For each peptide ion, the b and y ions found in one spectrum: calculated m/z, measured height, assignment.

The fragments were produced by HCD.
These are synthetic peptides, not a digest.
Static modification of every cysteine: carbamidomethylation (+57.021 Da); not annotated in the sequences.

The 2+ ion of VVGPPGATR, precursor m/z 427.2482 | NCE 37
(175.119 0.110) "y1",
(199.144 0.110) "b2",
(251.143 0.100) "y5^2",
(256.166 0.020) "b3",
(276.167 0.020) "y2",
(299.669 0.170) "y6^2",
(347.204 0.010) "y3",
(404.225 0.110) "y4",
(501.278 0.800) "y5",
(598.331 0.130) "y6",
(655.352 1.000) "y7",
(754.421 0.110) "y8"

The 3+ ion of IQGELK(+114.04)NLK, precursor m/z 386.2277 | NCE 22
(147.113 0.510) "y1",
(242.150 0.740) "b2",
(260.197 0.200) "y2",
(299.171 0.070) "b3",
(308.692 0.030) "y4^2",
(365.235 0.370) "y5^2",
(374.240 0.660) "y3",
(428.214 0.270) "b4",
(429.756 0.580) "y6^2",
(458.267 1.000) "y7^2",
(541.298 0.080) "b5",
(616.378 0.460) "y4",
(729.462 0.330) "y5",
(783.436 0.030) "b6",
(858.504 0.180) "y6",
(897.479 0.030) "b7",
(915.526 0.040) "y7"

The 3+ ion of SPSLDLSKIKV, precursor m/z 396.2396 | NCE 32
(118.086 0.277) "y1",
(185.092 0.815) "b2",
(246.181 0.754) "y2",
(272.124 0.108) "b3",
(287.700 0.092) "y5^2",
(344.242 0.154) "y6^2",
(359.265 0.308) "y3",
(401.755 0.169) "y7^2",
(458.297 0.138) "y8^2",
(487.360 0.308) "y4",
(500.235 0.138) "b5",
(501.813 0.277) "y9^2",
(574.392 0.831) "y5",
(687.476 0.415) "y6",
(802.503 1.000) "y7",
(915.587 0.077) "y8",
(1002.619 0.169) "y9"

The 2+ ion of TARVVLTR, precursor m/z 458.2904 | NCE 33
(173.092 0.190) "b2",
(175.119 1.000) "y1",
(264.169 0.040) "b5^2",
(276.167 0.060) "y2",
(329.193 0.160) "b3",
(372.248 0.060) "y6^2",
(389.251 0.170) "y3",
(407.767 0.080) "y7^2",
(428.262 0.050) "b4",
(527.330 0.210) "b5",
(640.414 0.320) "b6",
(741.462 0.230) "b7"

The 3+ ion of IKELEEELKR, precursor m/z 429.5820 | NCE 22
(175.119 0.030) "y1",
(208.653 0.050) "y3^2",
(242.186 0.090) "b2",
(273.174 0.020) "y4^2",
(303.214 0.020) "y2",
(337.695 0.070) "y5^2",
(371.229 0.030) "b3",
(402.217 0.040) "y6^2",
(416.298 0.020) "y3",
(458.759 0.120) "y7^2",
(523.280 1.000) "y8^2",
(545.341 0.030) "y4",
(587.327 0.540) "y9^2",
(613.356 0.020) "b5",
(674.383 0.020) "y5",
(803.426 0.030) "y6",
(871.441 0.020) "b7"

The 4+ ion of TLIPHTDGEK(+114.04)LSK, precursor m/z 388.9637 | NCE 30
(147.113 0.520) "y1",
(197.127 0.130) "y4^3",
(215.139 0.850) "b2",
(234.145 1.000) "y2",
(328.223 0.040) "b3",
(347.229 0.490) "y3",
(359.708 0.060) "y5^2",
(389.708 0.070) "b7^2",
(409.211 0.040) "y10^3",
(445.733 0.030) "y7^2",
(482.740 0.070) "b9^2",
(564.786 0.380) "y9^2",
(589.367 0.150) "y4",
(613.312 0.690) "y10^2",
(718.409 0.120) "y5",
(775.431 0.100) "y6",
(890.458 0.120) "y7",
(964.473 0.030) "b9",
(991.505 0.320) "y8",
(1128.564 0.040) "y9"

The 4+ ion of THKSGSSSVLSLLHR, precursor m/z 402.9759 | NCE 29
(156.593 0.090) "y2^2",
(175.119 0.330) "y1",
(213.135 0.170) "y3^2",
(239.114 0.180) "b2",
(269.677 0.090) "y4^2",
(291.147 0.020) "b9^3",
(299.651 0.010) "b6^2",
(312.178 0.770) "y2",
(313.193 0.190) "y5^2",
(343.167 0.020) "b7^2",
(357.852 0.020) "b11^3",
(367.209 0.010) "b3",
(369.735 0.180) "y6^2",
(386.683 0.150) "b8^2",
(419.269 0.040) "y7^2",
(425.262 1.000) "y3",
(436.217 0.320) "b9^2",
(454.241 0.020) "b4",
(457.597 0.020) "y13^3",
(462.785 0.050) "y8^2",
(492.759 0.130) "b10^2",
(503.283 0.060) "y14^3",
(506.301 0.020) "y9^2",
(511.262 0.020) "b5",
(536.275 0.140) "b11^2",
(538.346 0.380) "y4",
(592.817 0.020) "b12^2",
(625.378 0.770) "y5",
(685.326 0.030) "b7",
(738.462 0.200) "y6",
(772.358 0.110) "b8",
(837.531 0.020) "y7",
(871.427 0.100) "b9",
(1071.543 0.020) "b11"

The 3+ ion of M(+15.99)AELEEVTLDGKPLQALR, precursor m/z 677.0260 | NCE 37
(175.119 0.100) "y1",
(219.080 0.380) "b2",
(288.203 0.030) "y2",
(348.122 0.280) "b3",
(349.221 0.070) "y6^2",
(359.240 0.060) "y3",
(413.269 0.010) "y7^2",
(441.780 0.040) "y8^2",
(461.206 0.030) "b4",
(487.299 0.080) "y4",
(499.293 0.040) "y9^2",
(555.835 0.040) "y10^2",
(590.249 0.020) "b5",
(600.383 0.050) "y5",
(606.359 0.100) "y11^2",
(655.893 0.050) "y12^2",
(697.436 1.000) "y6",
(719.292 0.020) "b6",
(720.414 0.050) "y13^2",
(784.936 0.040) "y14^2",
(825.531 0.050) "y7",
(841.478 0.020) "y15^2",
(882.552 0.330) "y8",
(905.999 0.010) "y16^2",
(997.579 0.270) "y9",
(1110.663 0.130) "y10",
(1211.711 0.200) "y11",
(1310.779 0.040) "y12",
(1439.822 0.020) "y13"

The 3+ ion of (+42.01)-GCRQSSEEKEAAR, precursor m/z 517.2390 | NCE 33
(175.119 0.220) "y1",
(246.156 0.090) "y2",
(260.070 0.050) "b2",
(272.618 0.030) "b4^2",
(287.669 0.190) "y5^2",
(316.134 0.050) "b5^2",
(317.193 0.430) "y3",
(352.190 0.130) "y6^2",
(416.171 0.110) "b3",
(446.236 1.000) "y4",
(460.228 0.060) "y8^2",
(503.744 0.060) "y9^2",
(544.230 0.160) "b4",
(567.773 0.030) "y10^2",
(574.331 0.410) "y5",
(617.262 0.100) "b10^2",
(631.262 0.200) "b5",
(645.823 0.020) "y11^2",
(652.780 0.030) "b11^2",
(688.299 0.020) "b12^2",
(703.373 0.230) "y6",
(718.294 0.210) "b6",
(725.839 0.030) "y12^2",
(832.416 0.090) "y7",
(847.336 0.440) "b7",
(919.448 0.030) "y8",
(976.379 0.290) "b8",
(1006.480 0.010) "y9",
(1104.474 0.010) "b9"

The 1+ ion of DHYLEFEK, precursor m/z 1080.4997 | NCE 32
(253.093 0.330) "b2",
(416.156 0.630) "b3",
(529.241 0.480) "b4",
(552.266 0.320) "y4",
(658.283 1.000) "b5",
(665.350 0.400) "y5",
(805.352 0.550) "b6",
(828.414 0.390) "y6",
(934.394 0.730) "b7",
(965.473 0.540) "y7"

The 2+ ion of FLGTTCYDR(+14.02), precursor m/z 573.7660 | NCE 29
(189.135 0.100) "y1",
(261.160 0.190) "b2",
(304.162 0.020) "y2",
(318.181 0.050) "b3",
(364.655 0.030) "y5^2",
(419.229 0.010) "b4",
(443.690 0.010) "y7^2",
(467.225 0.050) "y3",
(500.232 0.040) "y8^2",
(627.255 0.120) "y4",
(728.303 0.200) "y5",
(829.351 0.100) "y6",
(886.372 1.000) "y7",
(999.456 0.060) "y8"

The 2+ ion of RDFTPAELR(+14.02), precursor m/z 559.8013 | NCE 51
(189.135 1.000) "y1",
(272.135 0.350) "b2",
(302.219 0.510) "y2",
(419.204 0.090) "b3",
(431.261 0.030) "y3",
(502.298 0.050) "y4",
(520.251 0.270) "b4",
(617.304 0.040) "b5",
(688.341 0.080) "b6",
(817.384 0.030) "b7"

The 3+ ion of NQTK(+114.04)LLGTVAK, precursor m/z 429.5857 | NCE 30
(147.113 0.140) "y1",
(209.637 0.010) "y4^2",
(218.150 0.310) "y2",
(243.109 0.290) "b2",
(293.651 0.010) "b4^2",
(294.689 0.040) "y6^2",
(317.218 0.140) "y3",
(344.156 0.040) "b3",
(350.193 0.020) "b5^2",
(418.266 0.100) "y4",
(475.287 1.000) "y5",
(522.824 0.070) "y9^2",
(586.294 0.040) "b4",
(586.854 0.040) "y10^2",
(588.372 0.510) "y6",
(699.378 0.080) "b5",
(701.456 0.240) "y7"